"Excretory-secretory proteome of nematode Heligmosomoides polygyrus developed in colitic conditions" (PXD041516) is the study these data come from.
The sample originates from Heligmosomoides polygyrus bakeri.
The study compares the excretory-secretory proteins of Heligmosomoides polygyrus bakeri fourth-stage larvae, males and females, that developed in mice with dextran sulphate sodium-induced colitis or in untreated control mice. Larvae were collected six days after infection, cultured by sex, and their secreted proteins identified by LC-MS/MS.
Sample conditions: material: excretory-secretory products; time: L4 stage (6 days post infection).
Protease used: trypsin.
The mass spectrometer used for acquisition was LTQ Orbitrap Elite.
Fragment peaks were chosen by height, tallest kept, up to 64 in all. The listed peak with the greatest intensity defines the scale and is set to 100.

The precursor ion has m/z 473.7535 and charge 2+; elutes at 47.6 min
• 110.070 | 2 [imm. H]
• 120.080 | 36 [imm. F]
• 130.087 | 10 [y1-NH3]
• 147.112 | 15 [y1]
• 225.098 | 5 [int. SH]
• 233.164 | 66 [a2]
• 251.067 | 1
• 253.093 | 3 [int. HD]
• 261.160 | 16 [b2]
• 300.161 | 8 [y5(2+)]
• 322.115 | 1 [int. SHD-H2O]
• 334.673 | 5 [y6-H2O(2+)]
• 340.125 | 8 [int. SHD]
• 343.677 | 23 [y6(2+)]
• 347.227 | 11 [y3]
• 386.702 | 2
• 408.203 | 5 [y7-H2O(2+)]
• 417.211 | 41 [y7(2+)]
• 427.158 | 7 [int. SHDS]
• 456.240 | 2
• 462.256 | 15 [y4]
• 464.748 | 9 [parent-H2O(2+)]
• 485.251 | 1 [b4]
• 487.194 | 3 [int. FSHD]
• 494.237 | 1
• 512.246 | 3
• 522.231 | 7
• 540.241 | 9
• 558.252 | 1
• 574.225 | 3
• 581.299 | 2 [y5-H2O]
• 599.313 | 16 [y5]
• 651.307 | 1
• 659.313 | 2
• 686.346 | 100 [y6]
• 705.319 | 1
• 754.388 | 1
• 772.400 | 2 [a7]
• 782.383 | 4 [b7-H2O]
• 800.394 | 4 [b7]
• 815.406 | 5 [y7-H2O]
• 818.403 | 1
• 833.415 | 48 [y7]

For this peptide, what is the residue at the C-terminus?
K (lysine).

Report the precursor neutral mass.
945.492 Da. Working: subtract the proton mass 1.00728 from the m/z, then multiply by 2.

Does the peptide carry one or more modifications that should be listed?
No modifications to list.

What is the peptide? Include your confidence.
LFSHDSLK (prob. 0.99)

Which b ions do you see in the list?
b2, b4 and b7.

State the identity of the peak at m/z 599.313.
The ion observed at m/z 599.313 is y5. It represents the last 5 residues (HDSLK), charge 1+.

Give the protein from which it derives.
ADF-H domain-containing protein (HPBE_LOCUS8186, A0A3P7XM49), residues 82 to 89 (not unique: other genes encoding it, 5).